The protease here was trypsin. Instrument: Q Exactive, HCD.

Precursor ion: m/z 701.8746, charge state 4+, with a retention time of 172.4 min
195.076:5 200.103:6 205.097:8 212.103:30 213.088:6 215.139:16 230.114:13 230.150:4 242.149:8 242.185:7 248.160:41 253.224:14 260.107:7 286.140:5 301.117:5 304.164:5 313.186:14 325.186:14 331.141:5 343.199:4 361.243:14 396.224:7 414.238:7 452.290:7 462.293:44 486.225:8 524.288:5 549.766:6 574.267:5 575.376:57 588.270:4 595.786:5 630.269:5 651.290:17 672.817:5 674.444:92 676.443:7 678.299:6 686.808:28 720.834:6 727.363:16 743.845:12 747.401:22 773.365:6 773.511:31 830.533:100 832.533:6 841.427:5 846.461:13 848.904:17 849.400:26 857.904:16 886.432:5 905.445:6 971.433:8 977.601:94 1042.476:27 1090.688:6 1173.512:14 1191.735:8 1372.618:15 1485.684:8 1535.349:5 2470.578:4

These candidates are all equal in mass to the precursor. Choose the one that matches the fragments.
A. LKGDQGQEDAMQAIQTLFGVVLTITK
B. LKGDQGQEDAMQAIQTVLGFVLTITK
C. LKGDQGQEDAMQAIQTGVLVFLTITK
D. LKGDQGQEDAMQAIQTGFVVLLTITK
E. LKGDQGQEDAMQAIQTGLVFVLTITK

Chosen: A (LKGDQGQEDAMQAIQTLFGVVLTITK). Match counts for b and y ions: 22 for A, 19 for B, 19 for C, 19 for D and 20 for E.

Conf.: firm
Annotation: 200.10 (internal QA) | 205.10 (internal FG) | 212.10 (internal QT-18) | 215.14 (internal TL) | 230.11 (internal QT) | 230.15 (y2-18) | 242.15 (internal IQ) | 242.19 (b2) | 248.16 (y2) | 260.11 (internal MQ) | 304.16 (internal FGV) | 313.19 (internal QAI) | 325.19 (internal IQT-18) | 331.14 (internal AMQ) | 343.20 (internal IQT) | 361.24 (y3) | 396.22 (b4-18) | 414.24 (b4) | 462.29 (y4) | 486.23 (b9(2+)) | 524.29 (b5-18) | 575.38 (y5) | 651.29 (b12(2+)) | 674.44 (y6) | 678.30 (b13-17(2+)) | 686.81 (b13(2+)) | 727.36 (b7) | 773.51 (y7) | 830.53 (y8) | 848.90 (b16-18(2+)) | 849.40 (b16-17(2+)) | 857.90 (b16(2+)) | 905.45 (b17-18(2+)) | 971.43 (b9) | 977.60 (y9) | 1042.48 (b10) | 1090.69 (y10) | 1173.51 (b11) | 1191.74 (y11) | 1372.62 (b13) | 1485.68 (b14)